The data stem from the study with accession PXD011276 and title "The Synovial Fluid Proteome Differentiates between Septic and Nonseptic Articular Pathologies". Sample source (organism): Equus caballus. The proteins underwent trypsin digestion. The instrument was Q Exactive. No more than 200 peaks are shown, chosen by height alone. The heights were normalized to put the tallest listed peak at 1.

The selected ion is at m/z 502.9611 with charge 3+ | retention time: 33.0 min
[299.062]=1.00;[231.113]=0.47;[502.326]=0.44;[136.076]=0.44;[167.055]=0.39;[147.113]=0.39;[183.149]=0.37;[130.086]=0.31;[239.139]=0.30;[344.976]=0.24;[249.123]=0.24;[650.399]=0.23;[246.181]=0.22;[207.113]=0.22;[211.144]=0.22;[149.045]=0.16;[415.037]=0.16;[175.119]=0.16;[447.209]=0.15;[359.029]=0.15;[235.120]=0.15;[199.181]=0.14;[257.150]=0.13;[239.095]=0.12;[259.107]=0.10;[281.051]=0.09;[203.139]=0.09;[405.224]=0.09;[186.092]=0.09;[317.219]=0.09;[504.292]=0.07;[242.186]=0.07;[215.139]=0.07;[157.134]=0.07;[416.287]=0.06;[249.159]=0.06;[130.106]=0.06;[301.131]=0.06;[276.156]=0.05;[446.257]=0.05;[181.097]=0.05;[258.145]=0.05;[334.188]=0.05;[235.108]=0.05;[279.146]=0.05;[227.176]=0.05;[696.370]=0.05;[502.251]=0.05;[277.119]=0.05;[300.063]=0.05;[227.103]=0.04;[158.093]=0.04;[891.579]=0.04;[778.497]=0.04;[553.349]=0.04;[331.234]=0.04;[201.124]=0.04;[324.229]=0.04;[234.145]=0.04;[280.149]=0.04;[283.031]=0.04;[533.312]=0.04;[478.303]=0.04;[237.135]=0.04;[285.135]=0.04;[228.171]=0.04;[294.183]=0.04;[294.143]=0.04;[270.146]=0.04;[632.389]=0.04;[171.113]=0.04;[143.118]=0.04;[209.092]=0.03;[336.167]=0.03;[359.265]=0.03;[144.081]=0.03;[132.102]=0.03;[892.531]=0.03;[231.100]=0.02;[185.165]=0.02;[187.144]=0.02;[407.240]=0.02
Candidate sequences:
* EFEPLLKPHVAVK	firm
Mods: none
Formula: C72H115N17O18
Monoisotopic mass: 1505.8606 Da
Share of listed intensity explained: 22%
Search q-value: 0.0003
Protein match: UDP-N-acetylhexosamine pyrophosphorylase-like protein 1 (UAP1L1, A0A3Q2GW03)
Residues: 347-359
Protein's organism: Equus caballus
Precursor neutral mass: 1505.861 Da
Peak annotations:
147.113 → y1
246.181 → y2
317.219 → y3
416.287 → y4
553.349 → y5
650.399 → y6
778.497 → y7
891.579 → y8
277.119 → b2
130.086 → y1-NH3
228.171 → y2-H2O
259.107 → b2-H2O
249.123 → a2
324.229 → internal-PLL
334.188 → internal-PHV
405.224 → internal-PHVA
407.240 → internal-HVAV
504.292 → internal-PHVAV